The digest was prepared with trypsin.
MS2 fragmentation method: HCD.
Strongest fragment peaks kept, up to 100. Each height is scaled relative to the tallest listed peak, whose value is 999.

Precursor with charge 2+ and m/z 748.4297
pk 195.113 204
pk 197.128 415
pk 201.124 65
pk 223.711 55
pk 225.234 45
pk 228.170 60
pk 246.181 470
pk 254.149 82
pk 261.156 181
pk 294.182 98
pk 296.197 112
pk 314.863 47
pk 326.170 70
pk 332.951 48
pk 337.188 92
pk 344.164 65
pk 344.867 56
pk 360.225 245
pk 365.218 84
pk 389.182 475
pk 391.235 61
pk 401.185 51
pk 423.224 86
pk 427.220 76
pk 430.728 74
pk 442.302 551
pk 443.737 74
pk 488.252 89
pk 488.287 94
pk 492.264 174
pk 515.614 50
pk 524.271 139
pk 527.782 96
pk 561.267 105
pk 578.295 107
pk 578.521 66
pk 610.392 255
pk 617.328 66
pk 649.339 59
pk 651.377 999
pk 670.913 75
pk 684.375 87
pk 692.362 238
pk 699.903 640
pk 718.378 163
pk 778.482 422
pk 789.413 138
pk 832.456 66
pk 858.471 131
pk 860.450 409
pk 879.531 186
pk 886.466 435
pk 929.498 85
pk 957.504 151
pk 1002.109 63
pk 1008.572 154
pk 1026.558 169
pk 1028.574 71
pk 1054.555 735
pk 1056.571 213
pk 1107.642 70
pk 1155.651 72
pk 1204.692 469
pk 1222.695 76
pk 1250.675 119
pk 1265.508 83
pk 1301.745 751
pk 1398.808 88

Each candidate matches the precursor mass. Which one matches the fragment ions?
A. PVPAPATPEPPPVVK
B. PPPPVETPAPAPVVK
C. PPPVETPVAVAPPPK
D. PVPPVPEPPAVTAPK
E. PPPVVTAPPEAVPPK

The answer is B. Counting the matched b and y ions gives 11 for A, 19 for B, 10 for C, 5 for D and 9 for E.

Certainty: high, 99%
Annotation:
195.113  b2
197.128  int PV
228.170  y2-H2O
246.181  y2
294.182  int PPV
296.197  int PVV
326.170  int PVE
337.188  int PAPA
365.218  int PAPV
391.235  int PPPV
423.224  int PPVE
427.220  int PVET
442.302  y4
488.287  b5
524.271  int PPVET
610.392  y6
617.328  b6
651.377  y13²⁺
699.903  y14²⁺
718.378  b7
778.482  y8
858.471  a9
879.531  y9
886.466  b9
1008.572  y10
1026.558  a11
1054.555  b11
1107.642  y11
1204.692  y12
1250.675  b13
1301.745  y13
1398.808  y14